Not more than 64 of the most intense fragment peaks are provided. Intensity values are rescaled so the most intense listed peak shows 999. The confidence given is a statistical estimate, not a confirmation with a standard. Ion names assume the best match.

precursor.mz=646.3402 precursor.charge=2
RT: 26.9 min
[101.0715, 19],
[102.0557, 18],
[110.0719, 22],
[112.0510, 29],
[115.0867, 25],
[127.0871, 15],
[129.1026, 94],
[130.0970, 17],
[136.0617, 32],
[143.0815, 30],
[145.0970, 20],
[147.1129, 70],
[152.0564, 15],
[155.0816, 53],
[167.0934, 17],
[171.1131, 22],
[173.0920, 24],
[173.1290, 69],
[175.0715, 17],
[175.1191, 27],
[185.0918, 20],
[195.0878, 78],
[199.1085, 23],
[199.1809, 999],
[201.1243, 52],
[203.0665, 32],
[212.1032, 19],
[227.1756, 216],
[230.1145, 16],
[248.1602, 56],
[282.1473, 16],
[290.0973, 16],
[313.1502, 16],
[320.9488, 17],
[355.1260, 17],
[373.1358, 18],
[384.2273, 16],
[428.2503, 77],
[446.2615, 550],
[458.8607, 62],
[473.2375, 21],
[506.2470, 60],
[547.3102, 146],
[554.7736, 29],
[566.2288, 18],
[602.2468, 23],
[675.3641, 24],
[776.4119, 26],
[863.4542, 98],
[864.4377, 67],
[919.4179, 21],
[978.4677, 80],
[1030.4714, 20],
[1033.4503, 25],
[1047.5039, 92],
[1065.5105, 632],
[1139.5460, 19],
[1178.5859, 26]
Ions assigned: y1 147.1129 | y2 248.1602 | y4 446.2615 | y5 547.3102 | y6 675.3641 | y7 776.4119 | y8 863.4542 | y9 978.4677 | y10 1065.5105 | y11 1178.5859 | b2 227.1756 | y1-H2O 129.1026 | y4-H2O 428.2503 | y10-H2O 1047.5039 | a2 199.1809 | TP-CO internal 171.1131 | IS-CO internal 173.1290 | SD-CO internal 175.0715 | TP internal 199.1085 | IS internal 201.1243 | SD internal 203.0665 | TQ-H2O internal 212.1032 | TQ internal 230.1145 | SDS internal 290.0973 | Imm-Q 101.0715
Shortlist:
- IISDSTQTPTTK (99%)
Modified residues: none
Molecular formula: C54H94N14O22
Matched intensity: 79%
Backbone bonds with an ion: 10 of 11
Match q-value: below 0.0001
Source protein: CLIP-associating protein (chb, Q9NBD7)
Taxon: Drosophila melanogaster
Observed mass: 1290.666 Da
Residues the ladder does not order: P9-T10

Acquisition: Material from Drosophila melanogaster was analysed. Protein cleavage by trypsin. Instrument: Q Exactive (fragmentation by HCD).